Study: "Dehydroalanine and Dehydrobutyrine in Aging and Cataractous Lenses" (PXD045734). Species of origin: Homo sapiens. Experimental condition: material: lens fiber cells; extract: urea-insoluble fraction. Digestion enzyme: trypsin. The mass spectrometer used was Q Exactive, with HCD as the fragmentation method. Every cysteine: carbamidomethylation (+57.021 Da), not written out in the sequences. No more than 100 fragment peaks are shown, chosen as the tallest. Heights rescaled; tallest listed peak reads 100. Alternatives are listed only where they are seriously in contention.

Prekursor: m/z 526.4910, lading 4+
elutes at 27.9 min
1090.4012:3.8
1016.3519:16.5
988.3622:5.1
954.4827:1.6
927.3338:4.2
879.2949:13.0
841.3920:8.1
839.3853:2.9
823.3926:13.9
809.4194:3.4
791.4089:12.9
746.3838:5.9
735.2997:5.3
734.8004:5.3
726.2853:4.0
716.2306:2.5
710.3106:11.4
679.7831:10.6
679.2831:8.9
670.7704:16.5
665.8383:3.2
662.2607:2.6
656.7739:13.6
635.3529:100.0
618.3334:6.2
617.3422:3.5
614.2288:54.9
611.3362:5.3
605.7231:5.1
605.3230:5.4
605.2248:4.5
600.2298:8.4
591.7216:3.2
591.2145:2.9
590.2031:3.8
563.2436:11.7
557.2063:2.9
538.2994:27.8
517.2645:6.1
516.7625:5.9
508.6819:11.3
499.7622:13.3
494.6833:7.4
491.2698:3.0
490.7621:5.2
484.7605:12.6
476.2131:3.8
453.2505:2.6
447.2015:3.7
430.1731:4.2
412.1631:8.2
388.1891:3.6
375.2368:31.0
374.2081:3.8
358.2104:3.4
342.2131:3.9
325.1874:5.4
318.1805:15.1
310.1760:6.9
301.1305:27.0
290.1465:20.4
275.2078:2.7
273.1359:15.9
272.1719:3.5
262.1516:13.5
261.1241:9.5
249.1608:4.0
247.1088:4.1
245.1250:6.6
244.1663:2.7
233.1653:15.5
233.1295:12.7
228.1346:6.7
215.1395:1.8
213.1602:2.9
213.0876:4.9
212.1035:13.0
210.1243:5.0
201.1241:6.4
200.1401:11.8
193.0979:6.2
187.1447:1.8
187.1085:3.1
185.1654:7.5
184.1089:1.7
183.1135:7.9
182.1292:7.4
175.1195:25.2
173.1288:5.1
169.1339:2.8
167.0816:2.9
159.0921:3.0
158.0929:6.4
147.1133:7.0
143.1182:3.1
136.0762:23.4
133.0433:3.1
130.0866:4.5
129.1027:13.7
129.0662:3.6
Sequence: HYECSSDHPNLQPYLSR [secure]
Calculated monoisotopic mass: 2101.9276 Da | Mass error: +3.5 ppm | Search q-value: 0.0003 | From protein: Gamma-crystallin D (CRYGD, P07320) | Residues: 16-32 | Protein's organism: Homo sapiens | Observed mass: 2101.935 Da
Peak annotations: 133.0433: imm. C(cam) | 136.0762: imm. Y | 158.0929: y1-NH3 | 173.1288: int LS-CO | 175.1195: y1 | 183.1135: int LS-H2O | 184.1089: int PN-CO | 201.1241: int LS | 212.1035: int PN | 233.1295: int PY-CO | 245.1250: y2-NH3 | 261.1241: int PY | 262.1516: y2 | 273.1359: a2 | 301.1305: b2 | 318.1805: y5 2+ | 325.1874: int PNL | 358.2104: y3-NH3 | 374.2081: int PYL | 375.2368: y3 | 412.1631: b3-H2O | 430.1731: b3 | 508.6819: b8 2+ | 538.2994: y4 | 557.2063: b9 2+ | 590.2031: b4 | 605.2248: b10-H2O 2+ | 605.7231: b10-H2O 2+ iso1 | 614.2288: b10 2+ | 617.3422: y5-H2O | 635.3529: y5 | 662.2607: b11-NH3 2+ | 670.7704: b11 2+ | 726.2853: b12-NH3 2+ | 734.8004: b12 2+ | 735.2997: b12 2+ iso1 | 746.3838: y6-NH3 | 879.2949: b7 | 988.3622: a8 | 1016.3519: b8
Probably mixed in: QVLFSADDR (2+), giving 228.1346: b2 | 290.1465: y2 | 476.2131: y4 | 563.2436: y5 | 710.3106: y6 | 823.3926: y7